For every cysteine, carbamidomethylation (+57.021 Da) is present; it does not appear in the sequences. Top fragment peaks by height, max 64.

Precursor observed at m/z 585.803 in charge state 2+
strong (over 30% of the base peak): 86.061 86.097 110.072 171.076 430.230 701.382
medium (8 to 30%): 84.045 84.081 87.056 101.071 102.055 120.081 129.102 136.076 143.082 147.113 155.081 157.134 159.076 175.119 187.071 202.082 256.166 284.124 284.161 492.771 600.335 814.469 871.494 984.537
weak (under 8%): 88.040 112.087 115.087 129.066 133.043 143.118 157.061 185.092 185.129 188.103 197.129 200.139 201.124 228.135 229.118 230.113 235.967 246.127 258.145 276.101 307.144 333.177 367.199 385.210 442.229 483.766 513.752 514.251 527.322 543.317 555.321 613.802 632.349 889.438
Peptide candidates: {"GEP[Oxidation]GITGLPGEK": "more likely than not, 75%"}
Matched peaks: imm. L/I (86.097); y4 (430.230); int(P[Oxidation]G) (171.076); y7 (701.382); y10++ (492.771); a2 (159.076); y1-H2O (129.102); y1 (147.113); y6 (600.335); int(P[Oxidation]GI) (284.161); imm. K-NH3 (84.081); b2 (187.071); imm. E-H2O (84.045); int(P[Oxidation]G-CO) (143.082); imm. E (102.055); y9 (871.494); int(PGE) (284.124); y8 (814.469); y10 (984.537); int(PG) (155.081); y2-H2O (258.145); int(P[Oxidation]GITG) (442.229); y10-H2O++ (483.766); y5 (543.317); y3 (333.177); int(P[Oxidation]GIT) (385.210)

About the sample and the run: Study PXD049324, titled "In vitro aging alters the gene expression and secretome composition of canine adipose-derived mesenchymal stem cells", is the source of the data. The sample under study is from Canis lupus familiaris. Protein digestion was performed with trypsin. Spectrometer: Q Exactive Plus.